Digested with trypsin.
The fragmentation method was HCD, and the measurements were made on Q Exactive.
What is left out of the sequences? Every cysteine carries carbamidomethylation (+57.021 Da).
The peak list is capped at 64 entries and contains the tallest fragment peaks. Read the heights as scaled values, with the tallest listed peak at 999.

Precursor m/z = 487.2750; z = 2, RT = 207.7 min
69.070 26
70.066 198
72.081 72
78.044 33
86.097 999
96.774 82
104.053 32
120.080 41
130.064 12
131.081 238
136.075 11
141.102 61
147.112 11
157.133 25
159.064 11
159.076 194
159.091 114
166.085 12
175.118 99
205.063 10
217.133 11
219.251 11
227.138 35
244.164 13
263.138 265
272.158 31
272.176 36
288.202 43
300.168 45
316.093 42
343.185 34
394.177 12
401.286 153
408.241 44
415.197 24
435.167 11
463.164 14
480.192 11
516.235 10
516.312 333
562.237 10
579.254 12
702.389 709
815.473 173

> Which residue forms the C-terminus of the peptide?
R (arginine).

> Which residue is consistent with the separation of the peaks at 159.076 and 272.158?
Difference 113.082, in line with leucine or isoleucine (L/I) (residue mass 113.084).

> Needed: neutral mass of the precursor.
Result 972.535 Da; calc: (m/z − 1.00728) × 2.

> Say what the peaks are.
* 86.097 = L/I immonium
* 131.081 = a2
* 159.076 = b2
* 159.091 = W immonium
* 175.118 = y1
* 244.164 = a3
* 272.158 = b3
* 272.176 = int IW-CO
* 288.202 = y2
* 300.168 = int IW
* 343.185 = y5-NH3^2
* 401.286 = y3
* 408.241 = y6^2
* 415.197 = int IWD
* 516.312 = y4
* 702.389 = y5
* 815.473 = y6

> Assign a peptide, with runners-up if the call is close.
* SAIWDLLR	0.99

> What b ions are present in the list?
b2 and b3.

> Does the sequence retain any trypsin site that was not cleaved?
There are none.

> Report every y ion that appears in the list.
y1, y2, y3, y4, y5 and y6.

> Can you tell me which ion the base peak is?
The ion L/I immonium accounts for m/z 86.097: the immonium ion of leucine or isoleucine.